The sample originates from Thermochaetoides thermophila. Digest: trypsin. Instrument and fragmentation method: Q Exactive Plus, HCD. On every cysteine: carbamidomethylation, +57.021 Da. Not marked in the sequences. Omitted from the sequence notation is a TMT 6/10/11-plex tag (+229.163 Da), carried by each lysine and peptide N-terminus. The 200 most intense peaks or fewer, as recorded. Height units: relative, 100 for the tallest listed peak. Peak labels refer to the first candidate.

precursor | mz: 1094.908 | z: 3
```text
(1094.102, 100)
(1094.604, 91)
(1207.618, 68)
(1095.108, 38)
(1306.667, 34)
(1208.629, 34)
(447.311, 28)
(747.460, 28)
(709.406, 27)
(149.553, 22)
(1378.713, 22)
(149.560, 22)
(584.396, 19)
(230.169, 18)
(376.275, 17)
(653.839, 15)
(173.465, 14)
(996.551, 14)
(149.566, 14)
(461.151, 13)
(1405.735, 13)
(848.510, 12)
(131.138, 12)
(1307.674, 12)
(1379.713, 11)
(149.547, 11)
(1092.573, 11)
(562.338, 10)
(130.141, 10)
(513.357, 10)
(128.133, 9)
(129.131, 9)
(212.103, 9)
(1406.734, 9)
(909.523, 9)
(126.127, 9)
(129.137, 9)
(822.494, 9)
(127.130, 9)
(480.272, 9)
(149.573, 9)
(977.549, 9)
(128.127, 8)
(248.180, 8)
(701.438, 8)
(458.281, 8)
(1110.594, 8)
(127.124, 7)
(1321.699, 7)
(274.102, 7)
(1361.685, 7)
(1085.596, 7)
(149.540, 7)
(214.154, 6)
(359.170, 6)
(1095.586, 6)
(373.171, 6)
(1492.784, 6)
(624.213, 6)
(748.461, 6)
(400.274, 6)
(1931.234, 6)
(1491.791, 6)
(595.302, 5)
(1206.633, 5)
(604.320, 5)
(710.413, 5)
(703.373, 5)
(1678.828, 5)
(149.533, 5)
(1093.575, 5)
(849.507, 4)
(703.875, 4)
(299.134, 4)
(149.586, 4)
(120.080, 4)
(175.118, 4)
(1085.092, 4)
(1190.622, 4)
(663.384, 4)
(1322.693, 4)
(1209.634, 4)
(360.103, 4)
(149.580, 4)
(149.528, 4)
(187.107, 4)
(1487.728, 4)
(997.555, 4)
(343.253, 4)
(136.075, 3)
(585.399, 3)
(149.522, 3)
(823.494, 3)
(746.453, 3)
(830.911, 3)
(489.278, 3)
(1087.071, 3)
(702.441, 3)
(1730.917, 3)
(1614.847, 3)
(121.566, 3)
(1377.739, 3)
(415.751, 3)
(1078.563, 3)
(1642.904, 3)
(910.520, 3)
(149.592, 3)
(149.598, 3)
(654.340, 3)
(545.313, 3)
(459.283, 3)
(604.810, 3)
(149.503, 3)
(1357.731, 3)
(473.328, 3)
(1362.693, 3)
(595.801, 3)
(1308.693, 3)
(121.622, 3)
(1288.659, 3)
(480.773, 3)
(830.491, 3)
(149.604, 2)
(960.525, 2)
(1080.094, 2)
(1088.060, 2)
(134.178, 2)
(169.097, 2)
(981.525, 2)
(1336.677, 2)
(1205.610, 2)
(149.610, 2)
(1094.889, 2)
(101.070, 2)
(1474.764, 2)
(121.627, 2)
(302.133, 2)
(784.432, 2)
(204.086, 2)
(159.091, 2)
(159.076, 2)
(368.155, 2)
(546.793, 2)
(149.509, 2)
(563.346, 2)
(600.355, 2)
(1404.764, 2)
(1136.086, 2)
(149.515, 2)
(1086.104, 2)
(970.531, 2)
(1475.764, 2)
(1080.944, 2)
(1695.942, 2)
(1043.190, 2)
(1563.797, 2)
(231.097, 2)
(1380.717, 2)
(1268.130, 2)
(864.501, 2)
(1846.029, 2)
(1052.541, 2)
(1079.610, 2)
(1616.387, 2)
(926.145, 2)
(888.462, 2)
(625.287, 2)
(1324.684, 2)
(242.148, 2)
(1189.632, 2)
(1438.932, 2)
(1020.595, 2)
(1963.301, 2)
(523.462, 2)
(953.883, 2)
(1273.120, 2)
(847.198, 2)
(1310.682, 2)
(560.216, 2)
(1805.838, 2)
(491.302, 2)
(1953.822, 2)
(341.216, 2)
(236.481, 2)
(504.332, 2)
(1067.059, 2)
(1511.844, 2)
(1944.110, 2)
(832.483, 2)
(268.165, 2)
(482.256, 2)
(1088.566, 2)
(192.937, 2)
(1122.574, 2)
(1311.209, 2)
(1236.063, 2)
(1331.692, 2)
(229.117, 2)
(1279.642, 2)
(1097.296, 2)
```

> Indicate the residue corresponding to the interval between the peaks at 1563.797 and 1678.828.
Gap of 115.031 observed, consistent with residue mass 115.027 for aspartate (D).

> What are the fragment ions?
376.275  y1
447.311  y2
562.338  y3
709.406  y4
822.494  y5
909.523  y6
996.551  y7
1110.594  y8
1321.699  y10
1378.713  y11
1491.791  y12
400.274  b2
513.357  b3
584.396  b4
747.460  b5
848.510  b6
977.549  b7
1092.573  b8
1306.667  b10
1405.735  b11
1492.784  b12
1563.797  b13
1678.828  b14
545.313  y3-NH3
546.793  y8-H2O^2+
1189.632  y9-H2O
1190.622  y9-NH3
1361.685  y11-NH3
1087.071  y19-H2O^2+
830.491  b6-H2O
1288.659  b10-H2O
1474.764  b12-H2O
1377.739  a11
159.076  int(SA)
169.097  int(VS-H2O)
187.107  int(VS)
212.103  int(NP)
229.117  int(DL)
231.097  int(TE)
274.102  int(SAD)
299.134  int(PNS)
360.103  int(EDD)
373.171  int(VSAD)
461.151  int(TEDD)
120.080  immonium F
136.075  immonium Y
230.169  tag ion
126.127  reporter
127.124  reporter
127.130  reporter
128.127  reporter
128.133  reporter
129.131  reporter
129.137  reporter
130.141  reporter
131.138  reporter
563.346  y3 isotope
585.399  b4 isotope
710.413  y4 isotope
748.461  b5 isotope
823.494  y5 isotope
849.507  b6 isotope
910.520  y6 isotope
997.555  y7 isotope
1093.575  b8 isotope
1307.674  b10 isotope
1322.693  y10 isotope
1362.693  y11-NH3 isotope
1379.713  y11 isotope
1380.717  y11 2nd isotope
1406.734  b11 isotope
1475.764  b12-H2O isotope

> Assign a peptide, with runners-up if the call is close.
GILAYTEDDVVSADLLGNPNSSIFDAK [99%]

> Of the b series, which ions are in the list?
b2, b3, b4, b5, b6, b7, b8, b10, b11, b12, b13 and b14.

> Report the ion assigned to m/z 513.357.
m/z 513.357 is due to b3, that is, the first 3 residues (GIL), charge 1+.

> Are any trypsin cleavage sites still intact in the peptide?
No missed sites.

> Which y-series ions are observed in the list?
y1, y2, y3, y4, y5, y6, y7, y8, y10, y11 and y12.